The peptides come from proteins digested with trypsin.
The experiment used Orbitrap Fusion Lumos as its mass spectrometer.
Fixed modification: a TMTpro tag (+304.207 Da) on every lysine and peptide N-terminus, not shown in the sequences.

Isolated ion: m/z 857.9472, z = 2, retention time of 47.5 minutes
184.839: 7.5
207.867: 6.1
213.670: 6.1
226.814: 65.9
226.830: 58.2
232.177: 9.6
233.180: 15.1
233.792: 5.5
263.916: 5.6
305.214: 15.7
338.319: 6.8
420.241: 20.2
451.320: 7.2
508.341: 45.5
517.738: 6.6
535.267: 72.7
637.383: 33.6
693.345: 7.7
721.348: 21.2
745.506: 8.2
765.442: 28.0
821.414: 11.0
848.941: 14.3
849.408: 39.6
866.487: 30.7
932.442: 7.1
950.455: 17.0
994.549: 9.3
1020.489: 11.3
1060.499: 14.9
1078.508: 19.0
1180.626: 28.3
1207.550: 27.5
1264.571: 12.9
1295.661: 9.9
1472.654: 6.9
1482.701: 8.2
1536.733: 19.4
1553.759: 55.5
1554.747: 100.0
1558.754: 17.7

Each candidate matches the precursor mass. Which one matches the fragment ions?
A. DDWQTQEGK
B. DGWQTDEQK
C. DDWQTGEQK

Chosen: A (DDWQTQEGK). Counting the matched b and y ions gives 16 for A, 4 for B and 12 for C.

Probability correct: 0.99
Fragment assignments:
535.267 b2
508.341 y2
849.408 b4
637.383 y3
866.487 y5
1180.626 y7
765.442 y4
1207.550 b7
721.348 b3
420.241 b1
1078.508 b6
950.455 b5
305.214 intact tag
1060.499 b6-18
848.941 p-18^2
1264.571 b8
821.414 a4
1295.661 y8
994.549 y6
693.345 a3
451.320 y1
932.442 b5-18